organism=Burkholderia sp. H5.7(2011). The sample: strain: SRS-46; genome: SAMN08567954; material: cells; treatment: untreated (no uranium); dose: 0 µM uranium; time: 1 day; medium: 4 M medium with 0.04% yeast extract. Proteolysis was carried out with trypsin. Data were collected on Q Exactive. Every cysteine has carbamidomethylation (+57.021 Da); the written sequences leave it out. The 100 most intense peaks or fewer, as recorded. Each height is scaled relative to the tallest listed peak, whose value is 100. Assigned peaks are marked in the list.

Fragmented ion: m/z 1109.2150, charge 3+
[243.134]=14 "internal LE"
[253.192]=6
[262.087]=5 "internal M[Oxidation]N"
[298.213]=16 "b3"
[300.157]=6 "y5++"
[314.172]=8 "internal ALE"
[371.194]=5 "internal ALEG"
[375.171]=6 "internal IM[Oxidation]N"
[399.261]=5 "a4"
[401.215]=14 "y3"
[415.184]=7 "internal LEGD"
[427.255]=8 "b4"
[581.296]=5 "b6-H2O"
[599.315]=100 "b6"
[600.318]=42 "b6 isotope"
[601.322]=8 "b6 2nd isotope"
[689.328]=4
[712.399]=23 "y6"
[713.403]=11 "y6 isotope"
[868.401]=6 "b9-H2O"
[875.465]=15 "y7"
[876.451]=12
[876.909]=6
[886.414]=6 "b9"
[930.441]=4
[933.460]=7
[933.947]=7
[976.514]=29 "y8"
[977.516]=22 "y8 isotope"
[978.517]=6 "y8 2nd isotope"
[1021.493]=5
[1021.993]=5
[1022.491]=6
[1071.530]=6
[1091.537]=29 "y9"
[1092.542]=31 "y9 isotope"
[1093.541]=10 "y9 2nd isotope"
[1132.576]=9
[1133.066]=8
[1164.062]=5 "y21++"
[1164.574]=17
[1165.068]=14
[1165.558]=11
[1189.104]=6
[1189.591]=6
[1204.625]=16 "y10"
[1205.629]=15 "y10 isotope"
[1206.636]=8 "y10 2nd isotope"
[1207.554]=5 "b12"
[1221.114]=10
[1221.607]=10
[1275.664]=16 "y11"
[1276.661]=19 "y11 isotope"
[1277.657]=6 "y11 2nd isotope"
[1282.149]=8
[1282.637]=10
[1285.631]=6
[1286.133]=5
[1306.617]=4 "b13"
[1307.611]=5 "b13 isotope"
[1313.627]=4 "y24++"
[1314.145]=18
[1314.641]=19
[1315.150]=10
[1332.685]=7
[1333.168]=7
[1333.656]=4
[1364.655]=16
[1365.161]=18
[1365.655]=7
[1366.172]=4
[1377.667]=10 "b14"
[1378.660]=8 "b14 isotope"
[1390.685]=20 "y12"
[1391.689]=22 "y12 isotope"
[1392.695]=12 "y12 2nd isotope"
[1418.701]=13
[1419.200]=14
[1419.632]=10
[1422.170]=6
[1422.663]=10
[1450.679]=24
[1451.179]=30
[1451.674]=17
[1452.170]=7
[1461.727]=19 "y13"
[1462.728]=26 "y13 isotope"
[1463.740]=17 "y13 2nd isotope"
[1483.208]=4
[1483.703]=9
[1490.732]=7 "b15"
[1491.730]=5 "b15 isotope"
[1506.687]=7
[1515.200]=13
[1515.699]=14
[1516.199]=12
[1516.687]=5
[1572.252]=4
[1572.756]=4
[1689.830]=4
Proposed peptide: LALEGDTGELGEVAIM[Oxidation]NLADALDTYIPTPER + a sodium ion in place of a proton (+21.982 Da) (site open) (prob. 90%)